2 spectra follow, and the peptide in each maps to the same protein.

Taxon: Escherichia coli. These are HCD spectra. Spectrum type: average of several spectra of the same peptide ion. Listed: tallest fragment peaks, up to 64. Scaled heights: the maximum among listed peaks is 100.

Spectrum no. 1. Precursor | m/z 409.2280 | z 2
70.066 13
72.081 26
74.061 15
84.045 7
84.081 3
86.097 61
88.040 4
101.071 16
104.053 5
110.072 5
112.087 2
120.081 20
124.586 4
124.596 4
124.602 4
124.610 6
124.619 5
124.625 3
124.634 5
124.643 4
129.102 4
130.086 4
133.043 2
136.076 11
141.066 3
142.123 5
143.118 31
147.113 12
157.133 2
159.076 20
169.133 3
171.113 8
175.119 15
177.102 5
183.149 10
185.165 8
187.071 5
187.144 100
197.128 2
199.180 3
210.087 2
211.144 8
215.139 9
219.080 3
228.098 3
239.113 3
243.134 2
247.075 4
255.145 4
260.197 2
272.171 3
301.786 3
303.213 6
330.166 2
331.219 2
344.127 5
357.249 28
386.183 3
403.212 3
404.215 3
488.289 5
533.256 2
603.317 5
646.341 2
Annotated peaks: 70.066 (immonium P); 74.061 (a1); 84.081 (immonium K-NH3); 86.097 (immonium L/I); 88.040 (immonium D); 104.053 (immonium M); 129.102 (y1-H2O); 130.086 (y1-NH3); 147.113 (y1); 183.149 (int(PI-CO)); 187.144 (a2); 197.128 (b2-H2O); 211.144 (int(PI)); 215.139 (b2); 219.080 (int(DM-CO)); 247.075 (int(DM)); 260.197 (y2); 330.166 (b3); 344.127 (int(DMP)); 357.249 (y3); 488.289 (y4); 603.317 (y5)
Possible identities:
1) TIDMPIK (confidence 0.99)

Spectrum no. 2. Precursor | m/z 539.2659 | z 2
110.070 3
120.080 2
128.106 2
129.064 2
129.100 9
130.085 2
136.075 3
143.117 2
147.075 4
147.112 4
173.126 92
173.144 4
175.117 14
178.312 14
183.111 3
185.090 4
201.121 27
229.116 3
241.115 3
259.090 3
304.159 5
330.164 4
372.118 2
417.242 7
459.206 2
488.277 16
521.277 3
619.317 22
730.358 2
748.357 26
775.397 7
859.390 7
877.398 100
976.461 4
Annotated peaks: 173.126 (a2); 175.117 (y1); 183.111 (b2-H2O); 201.121 (b2); 229.116 (int(VE)); 259.090 (int(EE)); 304.159 (y2); 330.164 (b3); 417.242 (y3); 459.206 (b4); 488.277 (y4); 619.317 (y5); 748.357 (y6); 859.390 (y7-H2O); 877.398 (y7); 976.461 (y8)
Possible identities:
1) TVEEMALER (confidence 0.99)

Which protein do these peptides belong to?
Protein TraB (traB, P41067).

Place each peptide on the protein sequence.
TIDMPIK (294-300), TVEEMALER (411-419).

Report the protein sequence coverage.
They cover 16 of 475 residues (3%).